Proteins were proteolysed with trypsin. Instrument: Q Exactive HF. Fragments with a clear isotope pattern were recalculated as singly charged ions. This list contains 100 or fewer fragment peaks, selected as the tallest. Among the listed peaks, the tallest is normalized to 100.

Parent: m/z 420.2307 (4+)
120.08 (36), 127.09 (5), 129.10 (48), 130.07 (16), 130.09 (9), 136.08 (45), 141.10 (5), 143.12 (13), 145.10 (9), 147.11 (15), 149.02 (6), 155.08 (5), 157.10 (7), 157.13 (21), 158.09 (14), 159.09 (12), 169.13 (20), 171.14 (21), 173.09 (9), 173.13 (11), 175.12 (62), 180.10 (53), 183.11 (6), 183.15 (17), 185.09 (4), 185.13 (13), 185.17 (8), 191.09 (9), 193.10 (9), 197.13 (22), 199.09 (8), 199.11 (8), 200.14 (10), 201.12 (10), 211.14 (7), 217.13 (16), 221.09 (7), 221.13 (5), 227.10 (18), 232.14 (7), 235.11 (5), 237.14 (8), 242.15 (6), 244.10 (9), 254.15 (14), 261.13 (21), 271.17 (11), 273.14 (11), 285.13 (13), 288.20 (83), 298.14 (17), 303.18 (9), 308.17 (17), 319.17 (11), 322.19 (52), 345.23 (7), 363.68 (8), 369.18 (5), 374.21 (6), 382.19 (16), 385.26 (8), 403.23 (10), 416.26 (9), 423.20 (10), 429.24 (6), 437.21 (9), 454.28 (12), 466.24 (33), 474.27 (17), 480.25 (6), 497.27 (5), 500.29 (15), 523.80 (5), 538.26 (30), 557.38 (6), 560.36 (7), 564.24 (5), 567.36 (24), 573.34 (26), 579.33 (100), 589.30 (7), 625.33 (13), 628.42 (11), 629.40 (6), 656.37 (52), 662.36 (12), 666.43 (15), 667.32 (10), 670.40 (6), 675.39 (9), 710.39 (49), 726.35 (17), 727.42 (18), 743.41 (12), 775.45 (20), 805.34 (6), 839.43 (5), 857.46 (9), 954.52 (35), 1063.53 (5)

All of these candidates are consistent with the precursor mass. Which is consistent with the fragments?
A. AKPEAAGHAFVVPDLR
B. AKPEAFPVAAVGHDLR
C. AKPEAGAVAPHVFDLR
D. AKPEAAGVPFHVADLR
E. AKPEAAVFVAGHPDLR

It is D, AKPEAAGVPFHVADLR.

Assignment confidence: very strong
Peak labels: y1 +R (175.12), y2 +L (288.20), y3 +D (403.23), y4 +A (474.27), y5 +V (573.34), y6 +H (710.39), y7 +F (857.46), y7(2+) (429.24), y8 +P (954.52), b2 +AK (200.14), b5 +PEA (497.27), b7 +AG (625.33), y1-NH3 (158.09), y2-NH3 (271.17), b2-NH3 (183.11), b5-NH3 (480.25), b15-H2O(2+) (743.41), internal PEA (298.14), internal HVA (308.17), internal PEAA (369.18), internal PFH (382.19), internal HVAD (423.20), internal PFHVAD (667.32), imm F (120.08)